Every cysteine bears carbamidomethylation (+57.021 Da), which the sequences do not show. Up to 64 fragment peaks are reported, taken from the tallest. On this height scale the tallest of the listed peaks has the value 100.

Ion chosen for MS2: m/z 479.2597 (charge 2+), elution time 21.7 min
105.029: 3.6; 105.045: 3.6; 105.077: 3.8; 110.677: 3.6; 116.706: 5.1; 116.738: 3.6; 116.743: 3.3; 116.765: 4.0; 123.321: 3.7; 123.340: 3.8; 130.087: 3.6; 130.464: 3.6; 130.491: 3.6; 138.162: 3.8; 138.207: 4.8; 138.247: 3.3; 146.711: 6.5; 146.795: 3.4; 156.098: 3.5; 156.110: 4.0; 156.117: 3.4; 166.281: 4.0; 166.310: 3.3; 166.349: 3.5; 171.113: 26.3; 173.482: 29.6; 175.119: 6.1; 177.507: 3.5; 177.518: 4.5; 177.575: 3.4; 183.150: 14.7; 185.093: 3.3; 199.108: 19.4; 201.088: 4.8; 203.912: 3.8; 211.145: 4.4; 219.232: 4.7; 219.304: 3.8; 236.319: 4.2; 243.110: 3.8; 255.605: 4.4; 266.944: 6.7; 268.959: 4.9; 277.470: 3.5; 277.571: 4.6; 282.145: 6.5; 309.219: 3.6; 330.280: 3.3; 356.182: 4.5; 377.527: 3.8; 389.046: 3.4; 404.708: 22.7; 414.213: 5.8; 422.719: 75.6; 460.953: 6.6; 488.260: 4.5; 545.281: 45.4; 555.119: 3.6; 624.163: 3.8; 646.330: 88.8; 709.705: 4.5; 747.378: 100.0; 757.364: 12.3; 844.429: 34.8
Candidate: IPTTGGQQR - 99%
Theoretical neutral mass: 956.5039 Da; Error: +0.9 ppm; Share of listed intensity explained: 62%; From protein: Nitrate reductase, gamma subunit, putative (DVU_1290, Q72CJ3); Location: 59-67; Measured neutral mass: 956.505 Da
Ion assignments:
175.119  y1
488.260  y4
545.281  y5
646.330  y6
747.378  y7
844.429  y8
422.719  y8^2+
211.145  b2
414.213  y3-17
183.150  a2
171.113  internal PT-28
199.108  internal PT
243.110  internal GGQ

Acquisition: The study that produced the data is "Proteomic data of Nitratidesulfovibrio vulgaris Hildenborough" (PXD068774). The biological source of the sample is Nitratidesulfovibrio vulgaris str. Hildenborough. The study examines how the sulfonamide antibiotic sulfamethoxazole (SMX) affects the physiology and proteome of the sulfate-reducing bacterium Nitratidesulfovibrio vulgaris Hildenborough, which transforms SMX anaerobically. Triplicate cultures grown on hydrogen plus acetate with sulfate, with or without 100 µM SMX, and SMX cultures grown with lactate and sulfate were harvested in stationary phase for label-free shotgun proteomics. Sample details: strain: Hildenborough DSM 644; material: whole cell pellet; treatment: no sulfamethoxazole; dose: 0 µM; medium: hydrogen, acetate, sulfate; time: day 31, late stationary phase; extract: tryptic digest of crude extract. The peptides come from proteins digested with trypsin. Spectra were acquired by HCD fragmentation; the instrument was Orbitrap Fusion.